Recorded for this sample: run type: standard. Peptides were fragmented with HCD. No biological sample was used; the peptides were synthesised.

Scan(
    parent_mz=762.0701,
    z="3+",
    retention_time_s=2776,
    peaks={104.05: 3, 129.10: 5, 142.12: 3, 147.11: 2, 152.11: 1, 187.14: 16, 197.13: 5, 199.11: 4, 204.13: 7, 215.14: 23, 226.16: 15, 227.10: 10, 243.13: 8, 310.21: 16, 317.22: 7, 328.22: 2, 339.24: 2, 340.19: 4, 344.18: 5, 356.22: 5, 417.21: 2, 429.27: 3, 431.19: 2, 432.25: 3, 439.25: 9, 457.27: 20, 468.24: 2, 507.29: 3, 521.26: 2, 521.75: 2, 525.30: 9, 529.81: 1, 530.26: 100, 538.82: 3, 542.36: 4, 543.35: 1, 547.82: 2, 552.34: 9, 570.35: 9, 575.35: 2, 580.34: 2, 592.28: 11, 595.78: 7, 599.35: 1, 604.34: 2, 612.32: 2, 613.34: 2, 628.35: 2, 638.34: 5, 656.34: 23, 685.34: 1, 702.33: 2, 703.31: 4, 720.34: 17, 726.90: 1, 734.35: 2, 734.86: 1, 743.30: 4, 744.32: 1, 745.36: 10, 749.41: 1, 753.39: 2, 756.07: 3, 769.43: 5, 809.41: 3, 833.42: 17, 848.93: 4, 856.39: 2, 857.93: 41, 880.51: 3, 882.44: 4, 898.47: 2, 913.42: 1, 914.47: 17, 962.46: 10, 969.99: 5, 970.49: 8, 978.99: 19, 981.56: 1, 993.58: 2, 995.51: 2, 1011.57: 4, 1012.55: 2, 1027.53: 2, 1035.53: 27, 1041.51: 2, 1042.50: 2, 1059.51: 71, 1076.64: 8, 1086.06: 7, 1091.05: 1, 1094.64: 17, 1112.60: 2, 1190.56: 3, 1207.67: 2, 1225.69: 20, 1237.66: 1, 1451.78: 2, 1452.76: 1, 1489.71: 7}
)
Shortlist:
- LTIELPKPTTMPEIQC[Carbamidomethyl]DLGK [0.99]
Molecular formula: C100H170N24O32S2
Monoisotopic mass: 2283.1854 Da
Share of listed intensity explained: 89%
Bonds covered: 17 of 19
Order not fixed by the main ion series: P8-T10
Peak annotations: 147.11 (y1); 204.13 (y2); 317.22 (y3); 432.25 (y4); 592.28 (y5); 720.34 (y6); 833.42 (y7); 417.21 (y7++); 962.46 (y8); 1059.51 (y9); 530.26 (y9++); 1190.56 (y10); 595.78 (y10++); 1489.71 (y13); 745.36 (y13++); 809.41 (y14++); 857.93 (y15++); 914.47 (y16++); 978.99 (y17++); 1035.53 (y18++); 1086.06 (y19++); 215.14 (b2); 328.22 (b3); 457.27 (b4); 570.35 (b5); 1094.64 (b10); 547.82 (b10++); 1225.69 (b11); 1451.78 (b13); 129.10 (y1-H2O); 702.33 (y6-H2O); 703.31 (y6-NH3); 1041.51 (y9-H2O); 1042.50 (y9-NH3); 521.26 (y9-H2O++); 521.75 (y9-NH3++); 848.93 (y15-H2O++); 969.99 (y17-H2O++); 970.49 (y17-NH3++); 197.13 (b2-H2O); 310.21 (b3-H2O); 439.25 (b4-H2O); 552.34 (b5-H2O); 1076.64 (b10-H2O); 538.82 (b10-H2O++); 1207.67 (b11-H2O); 604.34 (b11-H2O++); 187.14 (a2); 429.27 (a4); 756.07 (precursor-H2O+++); 199.11 (internal-PT); 226.16 (internal-PK); 227.10 (internal-PE); 243.13 (internal-IE); 339.24 (internal-LPK); 340.19 (internal-ELP); 344.18 (internal-TIE); 356.22 (internal-IEL); 431.19 (internal-PTTM); 525.30 (internal-PKPTT); 656.34 (internal-PKPTTM); 743.30 (internal-PEIQC[Carbamidomethyl]D); 104.05 (Imm-M)